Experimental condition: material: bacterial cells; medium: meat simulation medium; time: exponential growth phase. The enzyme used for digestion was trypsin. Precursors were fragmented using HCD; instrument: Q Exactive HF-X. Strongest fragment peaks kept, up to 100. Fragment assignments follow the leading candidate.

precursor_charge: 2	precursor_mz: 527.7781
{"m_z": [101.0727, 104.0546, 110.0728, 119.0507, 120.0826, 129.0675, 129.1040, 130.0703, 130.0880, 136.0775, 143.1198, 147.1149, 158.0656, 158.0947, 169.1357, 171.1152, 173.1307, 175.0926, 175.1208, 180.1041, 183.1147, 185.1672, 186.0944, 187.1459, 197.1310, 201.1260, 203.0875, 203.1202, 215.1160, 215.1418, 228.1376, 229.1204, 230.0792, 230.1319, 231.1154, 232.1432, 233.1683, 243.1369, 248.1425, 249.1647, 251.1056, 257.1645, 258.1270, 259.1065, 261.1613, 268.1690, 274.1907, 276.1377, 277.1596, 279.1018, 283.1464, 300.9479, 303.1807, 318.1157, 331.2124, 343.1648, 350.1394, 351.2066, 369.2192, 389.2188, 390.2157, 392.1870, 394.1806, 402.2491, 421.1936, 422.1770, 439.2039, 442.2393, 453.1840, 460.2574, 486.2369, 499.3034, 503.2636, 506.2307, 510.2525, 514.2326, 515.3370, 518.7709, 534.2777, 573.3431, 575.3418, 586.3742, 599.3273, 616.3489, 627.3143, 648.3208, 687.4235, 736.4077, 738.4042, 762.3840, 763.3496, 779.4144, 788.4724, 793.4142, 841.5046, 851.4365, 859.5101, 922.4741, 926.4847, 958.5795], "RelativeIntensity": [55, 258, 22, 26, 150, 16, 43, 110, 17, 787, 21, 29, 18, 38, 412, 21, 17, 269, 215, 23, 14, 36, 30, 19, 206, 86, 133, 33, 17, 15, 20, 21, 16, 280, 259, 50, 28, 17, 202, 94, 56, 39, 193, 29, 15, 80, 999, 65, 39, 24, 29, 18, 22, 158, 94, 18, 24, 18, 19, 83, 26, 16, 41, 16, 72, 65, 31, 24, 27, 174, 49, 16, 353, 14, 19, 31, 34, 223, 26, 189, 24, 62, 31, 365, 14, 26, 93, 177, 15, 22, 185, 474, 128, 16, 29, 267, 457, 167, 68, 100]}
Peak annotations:
- 274.1907: y2
- 136.0775: immonium Y
- 779.4144: y6
- 616.3489: y5
- 503.2636: y4
- 518.7709: prec-H2O++
- 175.1208: y1
- 248.1425: a2
- 258.1270: b2-H2O
- 763.3496: b6-H2O
- 120.0826: immonium F
- 249.1647: internal YL-CO
- 389.2188: y3
- 421.1936: b3-H2O
- 926.4847: y7
- 422.1770: b3-NH3
- 276.1377: b2
- 101.0727: a1
- 486.2369: y4-NH3
- 257.1645: y2-NH3
- 277.1596: internal YL
- 158.0947: y1-NH3
- 439.2039: b3
- 599.3273: y5-NH3
- 534.2777: b4-H2O
- 648.3208: b5-H2O
- 762.3840: y6-NH3
- 228.1376: internal LN
- 343.1648: internal LND
- 230.0792: internal ND
- 506.2307: internal YLND
Suggested sequence: QFYLNDVR
P(correct): 99%
Modified residues: none; Elemental formula: C48H71N13O14; Theoretical neutral mass: 1053.5243 Da; Precursor mass error: +16.4 ppm; Matched intensity: 49%; Bonds covered: 7 of 7; Precursor neutral mass: 1053.542 Da; Order not fixed by the main ion series: none